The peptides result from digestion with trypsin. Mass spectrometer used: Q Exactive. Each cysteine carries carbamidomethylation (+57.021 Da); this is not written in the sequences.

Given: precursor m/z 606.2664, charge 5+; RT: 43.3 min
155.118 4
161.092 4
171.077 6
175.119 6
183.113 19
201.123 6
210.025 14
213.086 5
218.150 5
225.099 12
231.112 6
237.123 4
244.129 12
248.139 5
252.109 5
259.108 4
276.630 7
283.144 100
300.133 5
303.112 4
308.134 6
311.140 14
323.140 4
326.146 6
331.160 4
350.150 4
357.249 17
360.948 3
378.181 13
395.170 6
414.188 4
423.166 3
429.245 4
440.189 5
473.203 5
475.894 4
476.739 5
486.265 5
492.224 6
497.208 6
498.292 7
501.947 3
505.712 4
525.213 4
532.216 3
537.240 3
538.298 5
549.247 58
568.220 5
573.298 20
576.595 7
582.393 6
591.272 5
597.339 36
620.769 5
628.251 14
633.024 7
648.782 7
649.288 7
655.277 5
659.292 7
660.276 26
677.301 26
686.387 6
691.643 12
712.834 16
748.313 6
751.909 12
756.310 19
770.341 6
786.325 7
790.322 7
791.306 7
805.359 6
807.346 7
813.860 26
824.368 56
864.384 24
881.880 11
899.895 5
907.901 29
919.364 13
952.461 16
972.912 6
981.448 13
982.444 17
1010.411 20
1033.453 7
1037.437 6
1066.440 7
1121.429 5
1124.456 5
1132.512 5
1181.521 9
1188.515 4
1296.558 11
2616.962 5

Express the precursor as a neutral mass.
Neutral mass: 3026.296 Da; formula: (m/z − 1.00728) × 5.

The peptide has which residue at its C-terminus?
It is lysine (K).

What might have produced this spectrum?
FYTSHNGMQFSTSDKDNDKFQGNCAK
Conf.: 0.99

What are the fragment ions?
283.144 a2 | 549.247 y5 | 824.368 y7 | 907.901 y16²⁺ | 677.301 y6 | 660.276 y6-NH3 | 813.860 y14²⁺ | 864.384 y15²⁺ | 712.834 y12²⁺ | 952.461 y8 | 311.140 b2 | 378.181 y3 | 981.448 y17²⁺ | 244.129 internal-DK | 225.099 internal-SH | 1296.558 y11 | 1181.521 y10 | 649.288 y11²⁺ 13C | 648.782 y11²⁺ | 576.595 y15³⁺ | 807.346 b7 | 1066.440 b9 | 790.322 b7-NH3 | 201.123 y2-NH3 | 770.341 y13²⁺ | 492.224 y4 | 326.146 internal-TSH | 805.359 y14-NH3²⁺ | 308.134 internal-TSH-H2O | 972.912 y17-NH3²⁺ | 395.170 b7-H2O²⁺ | 591.272 y10²⁺ | 440.189 internal-TSHN | 252.109 internal-HN | 300.133 internal-QGN | 476.739 y8²⁺ | 218.150 y2 | 331.160 internal-SDK | 525.213 b9-NH3²⁺ | 303.112 internal-NGM | 532.216 y5-NH3